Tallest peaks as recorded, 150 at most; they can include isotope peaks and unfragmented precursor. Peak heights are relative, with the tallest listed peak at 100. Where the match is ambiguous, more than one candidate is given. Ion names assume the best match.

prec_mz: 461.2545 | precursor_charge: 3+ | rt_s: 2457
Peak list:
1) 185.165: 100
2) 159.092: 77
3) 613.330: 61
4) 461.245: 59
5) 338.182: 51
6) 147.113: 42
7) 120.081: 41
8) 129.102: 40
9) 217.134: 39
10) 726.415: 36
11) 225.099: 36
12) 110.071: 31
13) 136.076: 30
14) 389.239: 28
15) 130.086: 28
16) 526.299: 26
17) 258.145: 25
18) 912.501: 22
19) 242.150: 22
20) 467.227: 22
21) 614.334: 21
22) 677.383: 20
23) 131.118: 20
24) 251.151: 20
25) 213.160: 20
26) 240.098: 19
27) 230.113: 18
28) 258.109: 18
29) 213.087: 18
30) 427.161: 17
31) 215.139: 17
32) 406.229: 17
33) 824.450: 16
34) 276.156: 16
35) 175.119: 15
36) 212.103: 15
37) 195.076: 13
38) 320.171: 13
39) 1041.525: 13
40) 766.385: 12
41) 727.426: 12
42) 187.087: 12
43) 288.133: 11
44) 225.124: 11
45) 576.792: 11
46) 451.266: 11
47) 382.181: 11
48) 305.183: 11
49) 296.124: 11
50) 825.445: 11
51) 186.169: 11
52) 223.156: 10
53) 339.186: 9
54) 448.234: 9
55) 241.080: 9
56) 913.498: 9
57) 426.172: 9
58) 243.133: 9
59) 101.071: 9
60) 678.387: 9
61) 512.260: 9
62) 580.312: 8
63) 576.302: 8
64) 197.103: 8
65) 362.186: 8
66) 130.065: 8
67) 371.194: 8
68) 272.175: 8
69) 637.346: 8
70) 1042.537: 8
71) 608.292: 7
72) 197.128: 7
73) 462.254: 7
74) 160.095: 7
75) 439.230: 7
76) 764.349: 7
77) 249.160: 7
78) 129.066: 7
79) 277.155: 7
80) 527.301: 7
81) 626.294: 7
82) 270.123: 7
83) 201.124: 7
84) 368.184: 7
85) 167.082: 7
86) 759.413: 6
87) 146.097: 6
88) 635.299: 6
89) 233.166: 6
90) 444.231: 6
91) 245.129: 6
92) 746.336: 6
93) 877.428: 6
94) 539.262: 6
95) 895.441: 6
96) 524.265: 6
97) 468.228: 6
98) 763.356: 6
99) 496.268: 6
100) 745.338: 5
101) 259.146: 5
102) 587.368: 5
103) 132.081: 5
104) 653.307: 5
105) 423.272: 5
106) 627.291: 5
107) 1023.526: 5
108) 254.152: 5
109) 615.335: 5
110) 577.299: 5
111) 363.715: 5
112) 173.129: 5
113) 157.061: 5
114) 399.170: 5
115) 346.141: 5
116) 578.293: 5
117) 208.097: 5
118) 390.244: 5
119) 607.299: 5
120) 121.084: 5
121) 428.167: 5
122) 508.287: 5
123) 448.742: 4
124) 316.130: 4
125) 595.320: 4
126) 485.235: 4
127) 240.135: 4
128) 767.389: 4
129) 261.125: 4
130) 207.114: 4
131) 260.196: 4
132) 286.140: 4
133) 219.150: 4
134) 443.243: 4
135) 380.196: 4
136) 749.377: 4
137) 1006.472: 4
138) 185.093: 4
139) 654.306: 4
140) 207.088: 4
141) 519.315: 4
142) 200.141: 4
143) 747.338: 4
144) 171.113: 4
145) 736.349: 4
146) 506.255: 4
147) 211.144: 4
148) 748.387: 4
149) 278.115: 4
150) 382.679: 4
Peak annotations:
147.113 → y1
276.156 → y2
389.239 → y3
526.299 → y4
613.330 → y5
726.415 → y6
363.715 → y6²⁺
912.501 → y7
213.160 → b2
129.102 → y1-H2O
130.086 → y1-NH3
258.145 → y2-H2O
508.287 → y4-H2O
595.320 → y5-H2O
448.234 → y7-NH3²⁺
1023.526 → y8-H2O
576.302 → y9-H2O²⁺
576.792 → y9-NH3²⁺
185.165 → a2
320.171 → internal LSH-H2O
338.182 → internal LSH
362.186 → internal HLE-H2O
371.194 → internal LQE
380.196 → internal HLE
451.266 → internal LSHL
467.227 → internal SHLE
524.265 → internal WLSH
101.071 → Q immonium
110.071 → H immonium
159.092 → W immonium
160.095 → W immonium+i
186.169 → a2+i
259.146 → y2-H2O+i
339.186 → internal LSH+i
390.244 → y3+i
468.228 → internal SHLE+i
527.301 → y4+i
577.299 → y9-NH3²⁺+i
614.334 → y5+i
615.335 → y5+2i
913.498 → y7+i
Leading candidate: VLQEWLSHLEK (prob. 99%)
Modifications: none
Formula: C64H100N16O18
Share of listed intensity explained: 44%
Order not shown by the fragments: V1-L2, Q3-E4

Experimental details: Fragmentation method: HCD. Material: synthetic peptides.